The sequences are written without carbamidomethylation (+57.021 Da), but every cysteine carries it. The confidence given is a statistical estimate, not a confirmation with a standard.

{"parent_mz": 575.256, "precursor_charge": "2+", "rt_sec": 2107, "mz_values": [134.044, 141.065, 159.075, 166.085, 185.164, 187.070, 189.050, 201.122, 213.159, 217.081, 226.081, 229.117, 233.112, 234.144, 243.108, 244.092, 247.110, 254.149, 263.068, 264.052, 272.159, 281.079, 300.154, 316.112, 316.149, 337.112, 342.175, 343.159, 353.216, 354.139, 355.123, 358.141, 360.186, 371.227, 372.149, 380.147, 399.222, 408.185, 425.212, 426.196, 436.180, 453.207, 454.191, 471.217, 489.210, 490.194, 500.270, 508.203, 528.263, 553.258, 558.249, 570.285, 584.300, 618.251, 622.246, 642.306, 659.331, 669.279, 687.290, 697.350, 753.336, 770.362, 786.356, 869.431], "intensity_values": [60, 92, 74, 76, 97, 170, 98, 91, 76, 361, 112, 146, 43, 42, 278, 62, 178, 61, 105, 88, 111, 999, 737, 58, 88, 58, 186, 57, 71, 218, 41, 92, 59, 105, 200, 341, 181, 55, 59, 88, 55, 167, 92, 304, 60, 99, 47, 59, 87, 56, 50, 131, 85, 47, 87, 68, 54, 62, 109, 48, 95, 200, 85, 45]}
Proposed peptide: ADIVENQVM[Oxidation]D [confident, 99%]
Intensity explained: 77% | Backbone bonds with an ion: 8 of 9 | Protein: Glutathione S-transferase Mu 1 (Gstm1, P10649) | Protein positions: 97-106 | Neutral mass: 1148.497 Da | Peptide ends: one end was not made by the enzyme
Interpreted peaks:
mz,ion
134.044,y1
159.075,a2
185.164,int IV-28
187.070,b2
201.122,int DI-28
213.159,int IV
217.081,y2-64
226.081,int EN-18
229.117,int DI
243.108,int NQ
244.092,int EN
247.110,int VM[Oxidation]
263.068,y2-18
272.159,a3
281.079,y2
300.154,b3
316.149,y3-64
342.175,int NQV
343.159,int VEN
354.139,int ENQ-18
371.227,a4
372.149,int ENQ
380.147,y3
399.222,b4
471.217,int VENQ
489.210,int NQVM[Oxidation]
490.194,y4-18
500.270,a5
508.203,y4
528.263,b5
558.249,y5-64
622.246,y5
642.306,b6
687.290,y6-64
753.336,b7-17
770.362,b7
786.356,y7-64
869.431,b8

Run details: Organism: Mus musculus. The sample: material: neutrophils; treatment: fMLP; bait GST-Rac1-G15A; extract: GST-Rac1-G15A pull-down, high-pH reversed-phase fractions. The protein sample was treated with trypsin for digestion. MS instrument: Orbitrap Fusion Lumos | fragmentation: HCD.